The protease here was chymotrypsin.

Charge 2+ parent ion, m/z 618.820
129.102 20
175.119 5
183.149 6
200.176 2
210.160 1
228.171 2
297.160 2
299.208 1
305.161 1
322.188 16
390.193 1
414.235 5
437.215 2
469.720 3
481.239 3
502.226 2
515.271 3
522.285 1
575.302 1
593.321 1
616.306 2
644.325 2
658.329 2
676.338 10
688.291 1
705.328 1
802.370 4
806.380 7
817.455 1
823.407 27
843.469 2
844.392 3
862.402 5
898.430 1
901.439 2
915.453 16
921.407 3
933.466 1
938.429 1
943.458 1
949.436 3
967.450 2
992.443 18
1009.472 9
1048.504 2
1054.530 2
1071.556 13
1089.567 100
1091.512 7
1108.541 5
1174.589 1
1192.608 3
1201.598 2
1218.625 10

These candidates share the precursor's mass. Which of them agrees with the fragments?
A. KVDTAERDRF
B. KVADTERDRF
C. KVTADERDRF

Candidate B: KVADTERDRF. b and y ions matched in the spectrum: 9 for A, 14 for B and 9 for C.

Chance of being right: 99%
Interpreted peaks: 200.176 (a2), 210.160 (b2-H2O), 228.171 (b2), 299.208 (b3), 305.161 (y2-NH3), 322.188 (y2), 414.235 (b4), 437.215 (y3), 469.720 (y7^2+), 502.226 (internal-DTER), 575.302 (y4-H2O), 593.321 (y4), 644.325 (b6), 705.328 (y5-NH3), 806.380 (y6-NH3), 823.407 (y6), 898.430 (b8-NH3), 915.453 (b8), 921.407 (y7-NH3), 938.429 (y7), 992.443 (y8-NH3), 1009.472 (y8), 1054.530 (b9-NH3), 1071.556 (b9), 1091.512 (y9-NH3), 1108.541 (y9)